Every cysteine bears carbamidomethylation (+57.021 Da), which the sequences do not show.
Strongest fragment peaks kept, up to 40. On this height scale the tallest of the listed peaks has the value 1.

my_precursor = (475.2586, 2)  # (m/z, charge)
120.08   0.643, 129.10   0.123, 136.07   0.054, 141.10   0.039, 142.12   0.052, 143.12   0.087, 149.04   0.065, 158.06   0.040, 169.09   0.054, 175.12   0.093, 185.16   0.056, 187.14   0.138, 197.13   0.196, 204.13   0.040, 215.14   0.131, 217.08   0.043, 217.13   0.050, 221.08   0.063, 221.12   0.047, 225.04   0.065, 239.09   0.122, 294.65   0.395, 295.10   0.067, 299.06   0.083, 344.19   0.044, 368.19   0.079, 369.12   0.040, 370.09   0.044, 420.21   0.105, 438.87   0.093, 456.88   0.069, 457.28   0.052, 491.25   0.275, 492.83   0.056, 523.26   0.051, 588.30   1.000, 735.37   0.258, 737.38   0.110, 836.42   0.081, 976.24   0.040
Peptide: LTFPASSAR, confident, 99%
Monoisotopic mass: 948.5029 Da
Mass error: -0.2 ppm
Intensity explained: 69%
Backbone bonds with an ion: 6 of 8
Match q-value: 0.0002
Measured neutral mass: 948.503 Da
What each peak is: {"y1": 175.12, "y4": 420.21, "y5": 491.25, "y6": 588.30, "y6^2": 294.65, "y7": 735.37, "y7^2": 368.19, "y8": 836.42, "b2": 215.14, "b2-H2O": 197.13, "b3-H2O": 344.19, "a2": 187.14, "int(PA-CO)": 141.10, "int(PA)": 169.09, "imm. F": 120.08}

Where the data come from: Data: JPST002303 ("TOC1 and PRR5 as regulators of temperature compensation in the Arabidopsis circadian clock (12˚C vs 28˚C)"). The specimen is from Arabidopsis thaliana. The proteins were cleaved with trypsin. The fragmentation method was HCD, and the measurements were made on Orbitrap Exploris 480.